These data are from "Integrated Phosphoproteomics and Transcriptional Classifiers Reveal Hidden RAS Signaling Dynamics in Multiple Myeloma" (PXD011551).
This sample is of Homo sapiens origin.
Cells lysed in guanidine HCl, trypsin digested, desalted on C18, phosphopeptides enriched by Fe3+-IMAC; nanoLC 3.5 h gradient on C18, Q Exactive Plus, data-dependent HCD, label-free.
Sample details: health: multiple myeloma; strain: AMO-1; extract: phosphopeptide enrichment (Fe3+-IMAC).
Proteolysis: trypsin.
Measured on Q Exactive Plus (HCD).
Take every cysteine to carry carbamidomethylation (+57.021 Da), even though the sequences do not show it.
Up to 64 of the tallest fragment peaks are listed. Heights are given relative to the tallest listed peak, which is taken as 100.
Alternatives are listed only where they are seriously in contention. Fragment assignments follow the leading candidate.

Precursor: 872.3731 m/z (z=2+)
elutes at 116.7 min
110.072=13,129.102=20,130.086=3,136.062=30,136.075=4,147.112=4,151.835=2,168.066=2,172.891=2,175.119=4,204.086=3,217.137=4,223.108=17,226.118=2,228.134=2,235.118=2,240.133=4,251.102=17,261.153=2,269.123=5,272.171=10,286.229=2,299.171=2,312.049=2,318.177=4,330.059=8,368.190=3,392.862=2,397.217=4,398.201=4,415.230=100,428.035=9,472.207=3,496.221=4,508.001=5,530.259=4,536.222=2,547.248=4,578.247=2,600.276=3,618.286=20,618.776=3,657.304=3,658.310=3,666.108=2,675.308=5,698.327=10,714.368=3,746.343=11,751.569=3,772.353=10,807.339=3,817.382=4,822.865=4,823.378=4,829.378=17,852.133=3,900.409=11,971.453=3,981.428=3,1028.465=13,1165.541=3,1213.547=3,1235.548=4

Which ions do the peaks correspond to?
129.102	y1-H2O
130.086	y1-NH3
136.075	immonium Y
147.112	y1
223.108	a2
251.102	b2
261.153	y2
269.123	int PGN
318.177	y3
397.217	y4-H2O
398.201	y4-NH3
415.230	y4
530.259	y5
547.248	b6-H3PO4
618.286	b7-H3PO4
658.310	y7
675.308	b8-H3PO4
698.327	y18-H3PO4++
746.343	b9-H3PO4
772.353	y9
817.382	b10-H3PO4
823.378	prec-H3PO4++
829.378	y10
900.409	y11
971.453	y12
1028.465	y13
1213.547	y16

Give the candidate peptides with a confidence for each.
SYLS[Phospho]GGAGAAGGGGADPGNK [near certain]

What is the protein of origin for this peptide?
Transcriptional repressor protein YY1 (YY1, P25490), residues 184 to 203.

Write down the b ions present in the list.
b2.

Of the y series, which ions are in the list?
y1, y2, y3, y4, y5, y7, y9, y10, y11, y12, y13 and y16.

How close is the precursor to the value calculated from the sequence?
Referenced to the computed m/z of 872.3703, the error is +3.2 ppm.